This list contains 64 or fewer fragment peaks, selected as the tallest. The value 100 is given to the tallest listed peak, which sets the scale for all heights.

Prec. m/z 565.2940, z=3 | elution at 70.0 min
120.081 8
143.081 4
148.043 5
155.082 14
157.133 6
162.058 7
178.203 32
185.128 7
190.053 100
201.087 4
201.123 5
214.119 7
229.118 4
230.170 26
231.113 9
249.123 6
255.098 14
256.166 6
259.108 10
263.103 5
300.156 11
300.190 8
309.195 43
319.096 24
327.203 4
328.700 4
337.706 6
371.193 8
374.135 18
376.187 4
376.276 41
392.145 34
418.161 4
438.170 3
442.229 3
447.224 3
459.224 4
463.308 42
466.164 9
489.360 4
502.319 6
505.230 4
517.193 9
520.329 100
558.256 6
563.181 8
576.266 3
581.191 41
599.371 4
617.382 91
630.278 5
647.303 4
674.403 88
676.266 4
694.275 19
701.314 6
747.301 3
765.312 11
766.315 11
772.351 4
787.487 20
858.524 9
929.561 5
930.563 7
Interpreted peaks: 376.276 is y1+, 463.308 is y2+, 520.329 is y3+, 617.382 is y4+, 309.195 is y4++, 674.403 is y5+, 337.706 is y5++, 787.487 is y6+, 858.524 is y7+, 929.561 is y8+, 190.053 is b1+, 319.096 is b2+, 466.164 is b3+, 581.191 is b4+, 694.275 is b5+, 765.312 is b6+, 502.319 is y3-H2O+, 599.371 is y4-H2O+, 300.190 is y4-H2O++, 328.700 is y5-H2O++, 255.098 is b2-CH4SO+, 517.193 is b4-CH4SO+, 563.181 is b4-H2O+, 630.278 is b5-CH4SO+, 676.266 is b5-H2O+, 701.314 is b6-CH4SO+, 747.301 is b6-H2O+, 772.351 is b7-CH4SO+, 162.058 is a1+, 438.170 is a3+, 143.081 is int. AA, 155.082 is int. GP, 157.133 is int. LA-CO, 185.128 is int. LA, 201.123 is int. DL-CO, 214.119 is int. AAA, 229.118 is int. DL, 256.166 is int. LAA, 263.103 is int. FD, 300.156 is int. DLA, 327.203 is int. LAAA, 371.193 is int. DLAA, 374.135 is int. EFD-H2O, 376.187 is int. FDL, 392.145 is int. EFD, 447.224 is int. FDLA, 505.230 is int. EFDL, 120.081 is Imm-F, 230.170 is intact tag
Proposed peptide: [Acetyl]-M[Oxidation]EFDLAAALGPGSK[TMT6plex] 0.99
Elemental formula: C72[13C]4H121N16[15N]O24S | Precursor mass error: +0.4 ppm | Intensity explained: 89% | Backbone bonds with an ion: 13 of 13

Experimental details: Derived from Mus musculus. Experimental condition: run type: fraction series; material: liver; genotype: Hlcs floxed; time: 24 h fasted; tmt mix: eGFP-injected control and iCre-injected Hlcs liver knockout; fraction: 13. Digestion enzyme: trypsin. Mass spectrometer Orbitrap Fusion Lumos, fragmentation HCD.